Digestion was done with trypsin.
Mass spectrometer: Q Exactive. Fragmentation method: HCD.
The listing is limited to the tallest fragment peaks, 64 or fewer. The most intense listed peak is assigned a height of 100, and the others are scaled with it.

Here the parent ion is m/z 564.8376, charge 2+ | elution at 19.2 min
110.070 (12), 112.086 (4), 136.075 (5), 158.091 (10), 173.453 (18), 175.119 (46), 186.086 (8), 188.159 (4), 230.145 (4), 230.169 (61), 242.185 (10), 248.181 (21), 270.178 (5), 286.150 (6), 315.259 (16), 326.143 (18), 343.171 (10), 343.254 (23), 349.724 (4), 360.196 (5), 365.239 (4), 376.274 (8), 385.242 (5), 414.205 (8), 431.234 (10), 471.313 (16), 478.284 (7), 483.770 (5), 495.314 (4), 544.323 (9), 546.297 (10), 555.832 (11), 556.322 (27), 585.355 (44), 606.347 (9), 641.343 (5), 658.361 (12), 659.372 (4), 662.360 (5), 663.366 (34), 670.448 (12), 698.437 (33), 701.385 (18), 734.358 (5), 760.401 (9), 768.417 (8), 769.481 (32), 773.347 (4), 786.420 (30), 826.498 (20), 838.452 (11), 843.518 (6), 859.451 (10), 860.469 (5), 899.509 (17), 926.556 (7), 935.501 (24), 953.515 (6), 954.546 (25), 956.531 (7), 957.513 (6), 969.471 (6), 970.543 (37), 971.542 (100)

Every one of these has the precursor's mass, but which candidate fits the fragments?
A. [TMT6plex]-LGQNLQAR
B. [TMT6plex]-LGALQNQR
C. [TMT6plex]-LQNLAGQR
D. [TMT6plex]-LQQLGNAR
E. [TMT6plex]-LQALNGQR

Which one? C, [TMT6plex]-LQNLAGQR. Matching the b and y ions to the spectrum gives 4 for A, 7 for B, 13 for C, 8 for D and 9 for E.

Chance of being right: 99%
Ions assigned:
intact tag: 230.169
y1+: 175.119
b3+: 585.355
b4+: 698.437
b5+: 769.481
y7+: 786.420
precursor-NH3++: 556.322
b7+: 954.546
b1+: 343.254
b6+: 826.498
b2+: 471.313
a1+: 315.259
a4+: 670.448
y6+: 658.361
precursor-H2O++: 555.832
y3-NH3+: 343.171
y1-NH3+: 158.091
y4+: 431.234
y5+: 544.323
internal GQ: 186.086
y4-NH3+: 414.205
a7+: 926.556
y2-NH3+: 286.150
y3+: 360.196
y6-NH3+: 641.343
R-NH3 immonium: 112.086
Likely interfering peptide: [TMT6plex]-TFQGPPHGIQVER, 3+, precursor 565.64. Ions: b2+ 478.284, b3+ 606.347, b4+ 663.366, y7+ 838.452, y8+ 935.501